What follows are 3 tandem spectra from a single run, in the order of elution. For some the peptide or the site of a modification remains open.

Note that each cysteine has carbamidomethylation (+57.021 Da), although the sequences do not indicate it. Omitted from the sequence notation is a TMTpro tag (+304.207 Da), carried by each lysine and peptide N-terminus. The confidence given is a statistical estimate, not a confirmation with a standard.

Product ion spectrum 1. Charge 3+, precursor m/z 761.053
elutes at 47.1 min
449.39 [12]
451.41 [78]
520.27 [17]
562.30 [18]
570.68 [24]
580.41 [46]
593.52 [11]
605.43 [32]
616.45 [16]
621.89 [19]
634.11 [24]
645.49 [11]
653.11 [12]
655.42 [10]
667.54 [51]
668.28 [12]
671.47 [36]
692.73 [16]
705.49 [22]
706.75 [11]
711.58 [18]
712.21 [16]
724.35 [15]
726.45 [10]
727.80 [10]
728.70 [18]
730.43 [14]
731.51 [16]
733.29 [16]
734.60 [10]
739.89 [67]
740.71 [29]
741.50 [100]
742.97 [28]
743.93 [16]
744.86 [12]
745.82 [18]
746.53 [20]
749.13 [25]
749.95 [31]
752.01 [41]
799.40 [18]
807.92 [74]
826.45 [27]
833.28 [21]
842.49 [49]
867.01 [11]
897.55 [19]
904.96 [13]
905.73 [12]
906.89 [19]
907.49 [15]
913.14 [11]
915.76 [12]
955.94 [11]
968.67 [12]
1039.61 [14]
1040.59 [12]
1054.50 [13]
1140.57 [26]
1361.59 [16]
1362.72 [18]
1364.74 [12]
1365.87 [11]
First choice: GTSFEAAATSGGSAS(fo)SEK (prob. 0.60) / GTSFEAAATSGGS(fo)ASSEK (prob. 0.25)
The fragments leave the site open.
Protein match: Electron transfer flavoprotein subunit alpha, mitochondrial (Etfa, Q99LC5)
Observed mass: 2280.137 Da
Identified fragments (top candidate): 451.41 y1, 580.41 y2, 667.54 y3, 1054.50 y8, 621.89 y10^2, 728.70 y13^2, 826.45 b5, 897.55 b6, 968.67 b7, 1039.61 b8, 1140.57 b9, 671.47 b12^2, 807.92 b15^2, 605.43 b10-H2O^2, 741.50 b14-H2O^2, 842.49 b16-H2O^2, 1040.59 b8 M+1

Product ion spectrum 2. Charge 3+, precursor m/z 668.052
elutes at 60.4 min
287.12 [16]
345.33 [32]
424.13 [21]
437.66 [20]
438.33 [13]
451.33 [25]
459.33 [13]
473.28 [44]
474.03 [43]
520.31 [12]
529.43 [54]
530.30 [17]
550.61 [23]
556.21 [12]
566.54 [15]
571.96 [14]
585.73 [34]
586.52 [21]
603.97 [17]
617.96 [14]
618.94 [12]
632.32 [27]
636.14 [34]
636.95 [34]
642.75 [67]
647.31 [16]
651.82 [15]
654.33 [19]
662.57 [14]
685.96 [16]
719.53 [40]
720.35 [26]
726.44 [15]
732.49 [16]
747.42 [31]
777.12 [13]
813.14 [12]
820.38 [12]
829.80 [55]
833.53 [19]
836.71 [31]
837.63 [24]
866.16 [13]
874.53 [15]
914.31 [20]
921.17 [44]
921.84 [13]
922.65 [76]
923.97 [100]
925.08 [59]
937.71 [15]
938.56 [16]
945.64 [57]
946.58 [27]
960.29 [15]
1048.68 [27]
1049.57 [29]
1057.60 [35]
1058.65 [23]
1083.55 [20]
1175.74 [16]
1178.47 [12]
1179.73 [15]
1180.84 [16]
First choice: RVNSLAPGAISGTEGLR (prob. 0.99)
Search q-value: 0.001
Protein match: Peroxisomal 2,4-dienoyl-CoA reductase [(3E)-enoyl-CoA-producing] (Decr2, Q9WV68)
Observed mass: 2001.134 Da
Identified fragments: 345.33 y3, 632.32 y6, 719.53 y7, 1057.60 y11, 529.43 y11^2, 874.53 b5, 945.64 b6, 473.28 b6^2, 550.61 b8^2, 585.73 b9^2, 642.75 b10^2, 685.96 b11^2, 829.80 b14^2, 946.58 b6 M+1, 1058.65 y11 M+1

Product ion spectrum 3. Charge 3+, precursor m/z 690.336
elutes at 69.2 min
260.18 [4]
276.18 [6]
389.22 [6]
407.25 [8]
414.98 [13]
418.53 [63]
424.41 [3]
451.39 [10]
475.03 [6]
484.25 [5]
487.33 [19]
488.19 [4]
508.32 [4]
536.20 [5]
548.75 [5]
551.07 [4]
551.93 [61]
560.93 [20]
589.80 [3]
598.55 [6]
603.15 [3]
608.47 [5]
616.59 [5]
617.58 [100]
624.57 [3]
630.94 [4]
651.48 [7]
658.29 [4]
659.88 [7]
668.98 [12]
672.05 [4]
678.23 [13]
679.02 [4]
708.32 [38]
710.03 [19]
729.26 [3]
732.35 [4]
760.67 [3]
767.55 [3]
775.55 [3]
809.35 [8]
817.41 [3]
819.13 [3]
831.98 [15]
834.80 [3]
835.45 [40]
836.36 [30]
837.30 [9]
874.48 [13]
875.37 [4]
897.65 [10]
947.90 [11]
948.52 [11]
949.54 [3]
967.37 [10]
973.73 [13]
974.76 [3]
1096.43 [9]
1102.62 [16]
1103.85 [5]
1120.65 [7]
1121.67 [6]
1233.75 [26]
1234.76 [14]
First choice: IQGGS(fo)VVEMQGDEMTR (prob. 0.85)
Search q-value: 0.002
Protein match: Isocitrate dehydrogenase [NADP] cytoplasmic (Idh1, O88844)
Observed mass: 2067.986 Da
Identified fragments: 276.18 y2, 407.25 y3, 536.20 y4, 708.32 y6, 836.36 y7, 967.37 y8, 484.25 y8^2, 1096.43 y9, 548.75 y9^2, 775.55 b5, 874.48 b6, 973.73 b7, 487.33 b7^2, 1102.62 b8, 551.93 b8^2, 1233.75 b9, 617.58 b9^2, 710.03 b11^2, 767.55 b12^2, 831.98 b13^2, 897.65 b14^2, 947.90 b15^2, 389.22 y3-H2O, 817.41 y15-H2O^2, 608.47 b9-H2O^2, 418.53 y7^2 or b1, 837.30 y7 M+1, 875.37 b6 M+1, 974.76 b7 M+1, 1234.76 b9 M+1

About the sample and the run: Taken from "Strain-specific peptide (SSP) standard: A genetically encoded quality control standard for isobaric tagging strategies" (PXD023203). The sample was sourced from Mus musculus. A TMTpro 16-plex reference sample built from liver proteomes of eight genetically divergent mouse strains serves as a standard to measure reporter-ion interference, using peptides carrying strain-specific missense variants. The same mixed standard was injected in triplicate with three acquisition methods (high-resolution MS2, SPS-MS3, real-time-search MS3), each with and without FAIMS ion mobility. Mouse liver proteins digested with trypsin, peptides labelled with TMTpro 16-plex, pooled 1:1 across channels, C18 SPE; Orbitrap Eclipse LC-MS with hrMS2, SPS-MS3 or RTS-MS3 acquisition, with or without FAIMS. The sample: material: liver; mixed channels: liver from 8 mouse strains (129S1/SvImJ, A/J, C57BL/6J, CAST/EiJ, NOD/ShiLtJ, NZO/HlLtJ, PWK/PhJ, WSB/EiJ). Protease: trypsin. Acquisition details: instrument Orbitrap Eclipse, fragmentation CID. Expect fragment mass errors of up to 0.5 m/z.